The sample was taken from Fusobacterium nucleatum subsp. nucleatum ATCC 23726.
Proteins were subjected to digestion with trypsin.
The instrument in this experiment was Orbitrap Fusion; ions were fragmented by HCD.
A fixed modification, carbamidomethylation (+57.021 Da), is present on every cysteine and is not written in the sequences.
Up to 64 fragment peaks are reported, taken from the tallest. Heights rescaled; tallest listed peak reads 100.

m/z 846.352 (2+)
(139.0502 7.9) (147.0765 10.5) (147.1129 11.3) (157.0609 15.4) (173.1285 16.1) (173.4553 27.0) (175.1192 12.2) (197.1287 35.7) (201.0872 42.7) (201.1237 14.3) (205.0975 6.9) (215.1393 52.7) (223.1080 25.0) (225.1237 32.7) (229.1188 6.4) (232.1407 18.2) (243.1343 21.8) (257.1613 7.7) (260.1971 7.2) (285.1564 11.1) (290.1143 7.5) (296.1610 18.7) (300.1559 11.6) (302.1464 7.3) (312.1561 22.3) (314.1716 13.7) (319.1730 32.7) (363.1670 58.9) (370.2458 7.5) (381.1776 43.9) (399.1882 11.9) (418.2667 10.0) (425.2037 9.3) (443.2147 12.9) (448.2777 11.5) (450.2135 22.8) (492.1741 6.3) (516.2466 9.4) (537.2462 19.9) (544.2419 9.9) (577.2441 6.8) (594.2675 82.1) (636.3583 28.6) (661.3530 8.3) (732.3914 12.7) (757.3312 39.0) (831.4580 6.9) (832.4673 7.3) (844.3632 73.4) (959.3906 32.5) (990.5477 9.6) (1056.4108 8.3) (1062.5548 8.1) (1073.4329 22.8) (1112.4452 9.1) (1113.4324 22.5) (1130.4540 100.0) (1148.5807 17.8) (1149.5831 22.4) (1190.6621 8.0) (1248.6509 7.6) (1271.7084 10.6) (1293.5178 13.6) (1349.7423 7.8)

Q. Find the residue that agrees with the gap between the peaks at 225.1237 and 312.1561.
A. Delta = 87.0324; match: serine (S) (residue mass 87.0320).

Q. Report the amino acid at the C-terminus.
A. Arginine (R)

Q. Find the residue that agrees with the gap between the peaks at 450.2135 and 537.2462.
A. The gap equals 87.0327 and corresponds to serine (S), which has a residue mass of 87.0320.

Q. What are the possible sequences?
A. (pyro)-QISSYGNDSYGSMSGR (99%)

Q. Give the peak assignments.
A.
* 173.1285 = int IS-CO
* 175.1192 = y1
* 197.1287 = a2
* 201.1237 = int IS
* 225.1237 = b2
* 232.1407 = y2
* 302.1464 = y3-NH3
* 312.1561 = b3
* 319.1730 = y3
* 381.1776 = b4-H2O
* 399.1882 = b4
* 450.2135 = y4
* 537.2462 = y5
* 544.2419 = b5-H2O
* 577.2441 = y6-NH3
* 594.2675 = y6
* 757.3312 = y7
* 844.3632 = y8
* 959.3906 = y9
* 1056.4108 = y10-NH3
* 1073.4329 = y10
* 1112.4452 = y11-H2O
* 1113.4324 = y11-NH3
* 1130.4540 = y11
* 1293.5178 = y12
Probably co-isolated: EIAEVSTEVANESAIK (2+, m/z 845.43): y1 147.1129, b2 243.1343, y2 260.1971, b3 314.1716, y4 418.2667, b4 443.2147, y6 661.3530, y7 732.3914, y8 831.4580, y11 1148.5807